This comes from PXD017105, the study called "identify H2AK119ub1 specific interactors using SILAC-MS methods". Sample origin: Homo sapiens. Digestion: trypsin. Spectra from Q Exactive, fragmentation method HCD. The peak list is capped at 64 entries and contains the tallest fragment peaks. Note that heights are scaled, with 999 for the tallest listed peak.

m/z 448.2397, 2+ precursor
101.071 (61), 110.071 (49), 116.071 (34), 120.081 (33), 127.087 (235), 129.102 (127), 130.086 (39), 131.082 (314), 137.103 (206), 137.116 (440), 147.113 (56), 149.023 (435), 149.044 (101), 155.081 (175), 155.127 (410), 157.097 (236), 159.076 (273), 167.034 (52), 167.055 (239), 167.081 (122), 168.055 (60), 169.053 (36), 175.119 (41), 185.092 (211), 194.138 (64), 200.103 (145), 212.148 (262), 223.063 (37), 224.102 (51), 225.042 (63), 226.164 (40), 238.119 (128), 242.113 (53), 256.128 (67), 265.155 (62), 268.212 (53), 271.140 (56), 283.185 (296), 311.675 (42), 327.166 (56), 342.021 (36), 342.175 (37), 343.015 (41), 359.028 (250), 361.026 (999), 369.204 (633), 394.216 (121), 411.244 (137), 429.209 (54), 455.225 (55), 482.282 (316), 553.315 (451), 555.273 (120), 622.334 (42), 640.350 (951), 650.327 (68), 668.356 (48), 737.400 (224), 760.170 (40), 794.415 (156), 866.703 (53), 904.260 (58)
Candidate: TGPSAAQAGK[Label:13C(6)15N(2)]
Conf.: confident
Elemental formula: C30[13C]6H62N10[15N]2O14 | Precursor error: -0.2 ppm | Explained intensity: 66% | Neutral mass: 894.465 Da | Order not fixed by the main ion series: none
Ions assigned: imm Q 101.071, internal GP-CO 127.087, a2 131.082, y1-H2O 137.116, internal GP 155.081, y1 155.127, internal PS-CO 157.097, b2 159.076, internal PS-H2O 167.081, internal PS 185.092, y2-H2O 194.138, internal AQ 200.103, y2 212.148, internal GPS-H2O 224.102, b3-H2O 238.119, internal GPS 242.113, b3 256.128, internal AAQ 271.140, y3 283.185, y7-H2O++ 311.675, internal PSAA 327.166, internal AAQA 342.175, y8++ 369.204, y4-NH3 394.216, y4 411.244, internal PSAAQ 455.225, y5 482.282, y6 553.315, y7-H2O 622.334, y7 640.350, y8 737.400, y9 794.415